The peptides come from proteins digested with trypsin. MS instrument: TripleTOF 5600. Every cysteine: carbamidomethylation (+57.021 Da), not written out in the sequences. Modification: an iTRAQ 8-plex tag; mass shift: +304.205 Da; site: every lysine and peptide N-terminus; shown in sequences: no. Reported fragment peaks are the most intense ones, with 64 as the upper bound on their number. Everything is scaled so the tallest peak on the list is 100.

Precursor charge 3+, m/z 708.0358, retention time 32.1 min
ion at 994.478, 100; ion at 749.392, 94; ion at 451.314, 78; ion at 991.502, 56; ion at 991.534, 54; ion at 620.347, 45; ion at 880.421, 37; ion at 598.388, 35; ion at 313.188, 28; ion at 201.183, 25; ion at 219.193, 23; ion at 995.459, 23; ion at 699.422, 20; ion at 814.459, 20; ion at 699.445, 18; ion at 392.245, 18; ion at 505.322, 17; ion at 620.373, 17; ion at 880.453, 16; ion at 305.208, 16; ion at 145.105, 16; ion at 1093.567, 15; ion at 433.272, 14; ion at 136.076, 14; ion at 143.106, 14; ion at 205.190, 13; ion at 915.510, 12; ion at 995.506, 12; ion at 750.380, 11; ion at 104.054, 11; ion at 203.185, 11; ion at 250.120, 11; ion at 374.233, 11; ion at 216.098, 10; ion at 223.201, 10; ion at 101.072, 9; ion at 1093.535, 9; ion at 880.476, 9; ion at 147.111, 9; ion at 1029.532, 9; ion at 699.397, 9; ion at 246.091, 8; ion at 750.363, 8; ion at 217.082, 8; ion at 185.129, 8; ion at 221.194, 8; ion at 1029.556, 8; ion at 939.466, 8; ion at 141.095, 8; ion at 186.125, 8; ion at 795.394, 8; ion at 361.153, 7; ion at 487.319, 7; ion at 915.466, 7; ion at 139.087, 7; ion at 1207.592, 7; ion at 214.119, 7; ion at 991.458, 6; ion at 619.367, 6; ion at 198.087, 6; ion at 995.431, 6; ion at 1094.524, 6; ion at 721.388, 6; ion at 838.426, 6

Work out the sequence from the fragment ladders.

Precursor m/z 708.0358 at 3+ works out to 2121.086 Da neutral mass.

For the y series, read from the C-terminus and start from water plus a proton (19.018):
y1 451.314: +432.296 = K(+304.21)
y2 598.388: +147.074 = F
y3 699.445: +101.057 = T
y4 814.459: +115.014 = D
y5 915.510: +101.051 = T
y6 1029.556: +114.046 = N
Interval from the last y ion to the full peptide (MH+): 1092.54 = an open gap

b ions in order from the N-terminus, measured from a proton (1.007):
b1 392.245: +391.238 = S with the terminal +304.21
b2 505.322: +113.077 = L/I
b3 620.347: +115.025 = D
b4 749.392: +129.045 = E
b6 994.478: +245.086 = perhaps M + N (order unknown)
b7 1093.535: +99.057 = V
b8 1207.592: +114.057 = N

These singly charged ions give only part of the sequence: SLDE<gap 245.086>VNTDTFK. L stands for leucine or isoleucine, which have the same mass.

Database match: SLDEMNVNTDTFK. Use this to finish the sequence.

MN accounts for the 245.086 gap (calc. 245.083).
Peptide mass: 2121.087 Da (calculated).

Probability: 99%
Fragment annotation: 104.054 (Imm-M); 186.125 (int(NV-28)); 198.087 (int(NT-18)); 214.119 (int(NV)); 216.098 (int(NT)); 217.082 (int(TD)); 246.091 (int(MN)); 392.245 (b1); 451.314 (y1); 487.319 (b2-18); 505.322 (b2); 598.388 (y2); 620.347 (b3); 699.445 (y3); 749.392 (b4); 814.459 (y4); 880.453 (b5); 915.510 (y5); 994.478 (b6); 1029.556 (y6); 1093.535 (b7); 1207.592 (b8)